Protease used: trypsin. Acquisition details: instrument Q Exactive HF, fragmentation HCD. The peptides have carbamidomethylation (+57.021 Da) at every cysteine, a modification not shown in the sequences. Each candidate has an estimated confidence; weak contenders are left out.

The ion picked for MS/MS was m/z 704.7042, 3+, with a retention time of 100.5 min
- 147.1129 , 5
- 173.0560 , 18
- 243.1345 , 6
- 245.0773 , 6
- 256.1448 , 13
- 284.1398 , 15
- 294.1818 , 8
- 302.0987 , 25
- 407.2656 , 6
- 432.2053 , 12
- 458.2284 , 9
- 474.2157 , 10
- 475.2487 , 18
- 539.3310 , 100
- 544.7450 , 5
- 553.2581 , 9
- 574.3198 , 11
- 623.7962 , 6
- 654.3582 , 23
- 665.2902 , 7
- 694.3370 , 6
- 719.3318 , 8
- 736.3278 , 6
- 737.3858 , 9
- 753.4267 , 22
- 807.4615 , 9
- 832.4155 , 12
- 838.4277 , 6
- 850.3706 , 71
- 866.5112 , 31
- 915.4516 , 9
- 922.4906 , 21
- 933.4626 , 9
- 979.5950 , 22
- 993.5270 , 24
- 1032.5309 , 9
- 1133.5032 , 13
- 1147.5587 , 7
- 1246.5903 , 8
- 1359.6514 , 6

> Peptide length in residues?
18 residues.

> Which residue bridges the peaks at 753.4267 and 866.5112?
Taking the difference yields 113.0845, in agreement with leucine or isoleucine (L/I), residue mass 113.0841.

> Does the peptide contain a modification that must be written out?
No modifications to list.

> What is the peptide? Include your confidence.
TRYEDANPWLLVDPVAPR (almost certain, 99%)

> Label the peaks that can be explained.
245.08 is internal ED, 256.14 is internal PW-CO, 284.14 is internal PW, 474.22 is b8 2+, 539.33 is y5, 623.80 is b10 2+, 654.36 is y6, 665.29 is b5, 736.33 is b6, 753.43 is y7, 850.37 is b7, 866.51 is y8, 979.60 is y9, 1133.50 is b9, 1246.59 is b10

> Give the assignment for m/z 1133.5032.
The signal at m/z 1133.5032 corresponds to b9, namely the first 9 residues (TRYEDANPW), charge 1+.

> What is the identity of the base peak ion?
At m/z 539.3310 the ion is y5, which denotes the last 5 residues (PVAPR), charge 1+.